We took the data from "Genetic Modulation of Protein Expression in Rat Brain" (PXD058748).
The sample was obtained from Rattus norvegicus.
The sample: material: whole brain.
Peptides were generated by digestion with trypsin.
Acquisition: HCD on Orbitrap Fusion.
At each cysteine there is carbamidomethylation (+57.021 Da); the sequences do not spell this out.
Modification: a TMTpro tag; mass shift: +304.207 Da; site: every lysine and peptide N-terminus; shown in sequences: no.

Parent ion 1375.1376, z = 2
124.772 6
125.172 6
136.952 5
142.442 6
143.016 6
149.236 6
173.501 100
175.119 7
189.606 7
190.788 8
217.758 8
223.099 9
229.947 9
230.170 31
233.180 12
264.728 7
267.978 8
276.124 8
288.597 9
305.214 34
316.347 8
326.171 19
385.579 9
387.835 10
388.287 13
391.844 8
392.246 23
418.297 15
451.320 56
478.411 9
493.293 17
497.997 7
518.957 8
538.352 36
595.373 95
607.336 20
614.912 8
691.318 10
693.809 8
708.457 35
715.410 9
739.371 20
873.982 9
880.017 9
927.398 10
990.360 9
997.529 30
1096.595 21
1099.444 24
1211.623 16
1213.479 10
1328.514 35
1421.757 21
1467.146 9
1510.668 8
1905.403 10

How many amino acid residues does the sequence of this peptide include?
Number of residues: 19.

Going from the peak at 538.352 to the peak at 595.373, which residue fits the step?
Spacing 57.021 -> glycine (G), residue mass 57.021.

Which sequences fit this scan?
- STNCCGDNDPIDVCEIGSK | very high

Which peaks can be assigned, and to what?
305.214 = cleaved tag | 326.171 = int(DPI) | 392.246 = b(1) | 451.320 = y(1) | 493.293 = b(2) | 538.352 = y(2) | 595.373 = y(3) | 607.336 = b(3) | 708.457 = y(4) | 927.398 = b(5) | 997.529 = y(6) | 1096.595 = y(7) | 1099.444 = b(7) | 1211.623 = y(8) | 1213.479 = b(8) | 1328.514 = b(9) | 1421.757 = y(10)

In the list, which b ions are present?
b1, b2, b3, b5, b7, b8 and b9.

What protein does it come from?
inorganic diphosphatase (Ppa2, D4A830), residues 153 to 171.

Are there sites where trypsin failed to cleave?
Count: 0.

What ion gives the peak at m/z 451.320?
m/z 451.320 is labelled y(1), which refers to the last residue (K), charge 1+.